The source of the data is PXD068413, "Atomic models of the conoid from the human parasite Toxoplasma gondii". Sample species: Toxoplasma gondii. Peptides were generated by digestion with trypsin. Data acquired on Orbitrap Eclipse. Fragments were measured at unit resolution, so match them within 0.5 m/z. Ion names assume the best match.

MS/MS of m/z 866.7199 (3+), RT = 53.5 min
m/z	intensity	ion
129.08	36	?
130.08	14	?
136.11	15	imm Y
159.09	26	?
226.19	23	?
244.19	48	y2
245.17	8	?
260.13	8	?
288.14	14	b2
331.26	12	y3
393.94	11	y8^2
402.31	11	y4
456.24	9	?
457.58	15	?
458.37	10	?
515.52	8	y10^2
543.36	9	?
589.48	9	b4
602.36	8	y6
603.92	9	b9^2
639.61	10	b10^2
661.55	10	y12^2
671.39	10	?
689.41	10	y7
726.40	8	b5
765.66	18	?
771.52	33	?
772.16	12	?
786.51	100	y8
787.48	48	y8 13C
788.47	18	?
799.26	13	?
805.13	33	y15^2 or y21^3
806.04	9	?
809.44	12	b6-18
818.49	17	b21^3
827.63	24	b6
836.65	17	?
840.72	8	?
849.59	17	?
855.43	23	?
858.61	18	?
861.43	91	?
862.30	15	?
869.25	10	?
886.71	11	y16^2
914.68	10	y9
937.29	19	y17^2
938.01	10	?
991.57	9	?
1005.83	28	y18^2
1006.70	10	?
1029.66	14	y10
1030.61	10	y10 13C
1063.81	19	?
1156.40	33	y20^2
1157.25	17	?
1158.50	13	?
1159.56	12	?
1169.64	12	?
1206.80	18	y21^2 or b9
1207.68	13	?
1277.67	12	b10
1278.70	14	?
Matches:
  WTWDHTYSEAYEDKPSAEASPK (confident, 99%)
PTMs: none | Monoisotopic mass: 2597.1347 Da | Precursor error: +1.2 ppm | Bond coverage: 15 of 21 | Protein: Uncharacterized protein (TGME49_221510, A0A125YPT9) | Position in protein: 136-157 | Species: Toxoplasma gondii | Neutral mass: 2597.138 Da | Residues whose order the peaks leave open: W1-T2, W3-D4, Y7-E9, Y11-E12, A17-E18